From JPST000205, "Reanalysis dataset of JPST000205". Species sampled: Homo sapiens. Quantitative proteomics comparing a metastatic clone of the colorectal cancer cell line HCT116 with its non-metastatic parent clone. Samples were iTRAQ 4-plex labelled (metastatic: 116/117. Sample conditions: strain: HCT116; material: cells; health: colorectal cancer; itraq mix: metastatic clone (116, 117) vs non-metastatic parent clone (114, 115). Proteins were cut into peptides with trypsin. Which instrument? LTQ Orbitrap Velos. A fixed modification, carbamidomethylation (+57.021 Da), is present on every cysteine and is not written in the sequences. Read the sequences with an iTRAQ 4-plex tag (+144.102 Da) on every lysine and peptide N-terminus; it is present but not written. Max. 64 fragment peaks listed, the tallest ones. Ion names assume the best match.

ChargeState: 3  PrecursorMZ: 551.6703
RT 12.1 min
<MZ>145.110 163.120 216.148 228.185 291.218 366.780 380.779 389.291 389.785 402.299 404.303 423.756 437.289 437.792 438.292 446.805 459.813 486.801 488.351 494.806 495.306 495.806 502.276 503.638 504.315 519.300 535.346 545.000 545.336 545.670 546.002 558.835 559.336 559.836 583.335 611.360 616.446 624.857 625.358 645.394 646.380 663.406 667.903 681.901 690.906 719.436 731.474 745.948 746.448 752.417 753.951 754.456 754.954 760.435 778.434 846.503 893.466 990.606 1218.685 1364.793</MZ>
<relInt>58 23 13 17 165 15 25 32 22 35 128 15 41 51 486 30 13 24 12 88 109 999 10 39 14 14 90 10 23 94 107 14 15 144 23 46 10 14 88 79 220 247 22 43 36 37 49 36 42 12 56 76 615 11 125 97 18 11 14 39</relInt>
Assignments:
- whole tag, 145.110
- b1+, 216.148
- y1+, 291.218
- b3++, 380.779
- y2+, 404.303
- b4++, 438.292
- b5-H2O++, 486.801
- b2+, 488.351
- b5++, 495.806
- y3+, 535.346
- p-H2O+++, 545.670
- p-NH3+++, 546.002
- b6++, 559.836
- y7++, 583.335
- b7++, 625.358
- y4-H2O+, 645.394
- y4-NH3+, 646.380
- y4+, 663.406
- b8++, 681.901
- y8++, 719.436
- y5+, 778.434
- y6+, 893.466
- b5+, 990.606
Peptide call: AKKDDQMLK
Confidence: 0.99
Other candidates: n/a
Mods: only the fixed ones
Chemical formula: C61[13C]12H129N17[15N]4O19S
Matched intensity: 64%
Bond coverage: 8 of 8
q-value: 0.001
Precursor neutral mass: 1651.989 Da
Order not fixed by the main ion series: none